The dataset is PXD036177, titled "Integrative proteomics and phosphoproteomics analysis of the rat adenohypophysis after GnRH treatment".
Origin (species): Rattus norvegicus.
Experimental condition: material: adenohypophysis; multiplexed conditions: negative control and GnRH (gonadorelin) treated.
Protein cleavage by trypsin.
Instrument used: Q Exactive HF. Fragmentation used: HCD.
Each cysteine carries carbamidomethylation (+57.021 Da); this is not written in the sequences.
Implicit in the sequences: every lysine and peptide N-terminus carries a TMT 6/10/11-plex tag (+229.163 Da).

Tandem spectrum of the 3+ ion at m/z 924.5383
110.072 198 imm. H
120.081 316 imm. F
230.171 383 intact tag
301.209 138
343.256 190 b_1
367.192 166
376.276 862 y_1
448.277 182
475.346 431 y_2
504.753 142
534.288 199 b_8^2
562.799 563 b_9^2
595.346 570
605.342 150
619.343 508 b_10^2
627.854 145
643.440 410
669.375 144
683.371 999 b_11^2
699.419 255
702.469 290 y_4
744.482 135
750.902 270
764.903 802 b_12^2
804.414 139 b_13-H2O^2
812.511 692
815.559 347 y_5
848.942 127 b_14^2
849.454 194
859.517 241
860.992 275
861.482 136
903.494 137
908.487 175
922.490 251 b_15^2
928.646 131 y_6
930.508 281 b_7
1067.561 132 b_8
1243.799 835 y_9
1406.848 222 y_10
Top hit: ITAASQEHGLQYPAFILNLVK - near certain
Mass error: +5.2 ppm
Explained intensity: 64%
Observed mass: 2770.593 Da
Residues whose order the peaks leave open: T2-E7, P13-A14, N18-L19